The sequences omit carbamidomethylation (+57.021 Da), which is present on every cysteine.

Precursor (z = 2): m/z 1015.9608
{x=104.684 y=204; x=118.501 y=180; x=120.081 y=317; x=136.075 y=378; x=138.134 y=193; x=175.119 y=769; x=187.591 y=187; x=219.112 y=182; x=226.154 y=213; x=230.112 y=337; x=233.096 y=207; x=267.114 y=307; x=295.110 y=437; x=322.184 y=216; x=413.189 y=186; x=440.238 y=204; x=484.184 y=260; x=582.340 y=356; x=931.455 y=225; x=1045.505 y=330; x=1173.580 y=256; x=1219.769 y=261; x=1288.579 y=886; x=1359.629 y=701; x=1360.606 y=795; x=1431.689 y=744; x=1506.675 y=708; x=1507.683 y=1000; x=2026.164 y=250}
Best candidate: YMTQFADQNFSDFLFR via the M+1 peak - strong
PTMs: none
Cleavages seen: 10 of 15
Source protein: Nuclear pore complex protein Nup133 (NUP133, Q8WUM0)
Residues: 888-903
Protein's organism: Homo sapiens
Order taken from the database: Y1-M2, T3-Q4, F10-D12, F13-L14
Assignments: 120.081 immonium F; 136.075 immonium Y; 175.119 y1; 219.112 internal FA; 230.112 internal TQ; 233.096 internal MT; 267.114 a2; 295.110 b2; 322.184 y2; 582.340 y4; 931.455 y7; 1045.505 y8; 1173.580 y9; 1288.579 y10; 1359.629 y11; 1506.675 y12; 1507.683 y12 isotope

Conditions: Taxonomy: Homo sapiens. Sample details: fraction: 06. Proteolytic enzyme: trypsin. Fragmentation: HCD.